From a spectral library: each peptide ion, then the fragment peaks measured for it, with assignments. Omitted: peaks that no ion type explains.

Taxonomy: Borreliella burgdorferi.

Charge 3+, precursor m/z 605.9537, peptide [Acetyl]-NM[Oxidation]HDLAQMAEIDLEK
948.47,"30.2" (y8);
817.43,"56.6" (y7);
756.87,"12.2" (y13++);
746.40,"33.1" (y6);
617.35,"25.4" (y5);
504.27,"25.2" (y4);
437.22,"19.5" (int(HDLA));
389.24,"17.2" (y3);
366.18,"14.2" (int(HDL));
276.16,"16.3" (y2);
258.15,"22.7" (y2-H2O);
147.11,"43.0" (y1);
130.09,"25.1" (y1-NH3);
129.10,"100.0" (y1-H2O);
110.07,"22.0" (H immonium);
104.05,"17.1" (M immonium);
102.06,"14.1" (E immonium)
Probability: 85%